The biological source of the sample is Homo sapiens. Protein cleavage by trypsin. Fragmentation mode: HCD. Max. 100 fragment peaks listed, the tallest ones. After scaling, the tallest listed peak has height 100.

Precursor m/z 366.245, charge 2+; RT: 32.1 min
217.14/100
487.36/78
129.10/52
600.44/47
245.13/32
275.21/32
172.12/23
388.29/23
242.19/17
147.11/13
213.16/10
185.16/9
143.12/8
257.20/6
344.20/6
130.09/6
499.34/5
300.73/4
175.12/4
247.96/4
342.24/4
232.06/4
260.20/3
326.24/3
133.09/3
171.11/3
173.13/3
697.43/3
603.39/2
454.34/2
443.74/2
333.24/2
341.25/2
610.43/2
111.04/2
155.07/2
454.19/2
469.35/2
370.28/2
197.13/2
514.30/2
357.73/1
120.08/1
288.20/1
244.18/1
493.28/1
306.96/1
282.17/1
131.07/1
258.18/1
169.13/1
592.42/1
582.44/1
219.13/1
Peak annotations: y1 +K 147.11; y2 +K 275.21; y3 +I 388.29; y4 +V 487.36; y4^2+ 244.18; y5 +L 600.44; y5^2+ 300.73; b2 +ML 245.13; b3 +V 344.20; y1-H2O 129.10; y1-NH3 130.09; y2-H2O 257.20; y2-NH3 258.18; y3-H2O 370.28; y4-H2O 469.35; a2 217.14; parent-NH3^2+ 357.73; int(LV-CO) 185.16; int(LV) 213.16; int(IK) 242.19; int(LVI) 326.24; int(VIK) 341.25; int(LVIK) 454.34
Suggested sequence: MLVIKK 99%
Modified residues: none
Molecular formula: C34H66N8O7S
Calculated monoisotopic mass: 730.4775 Da
Share of listed intensity explained: 82%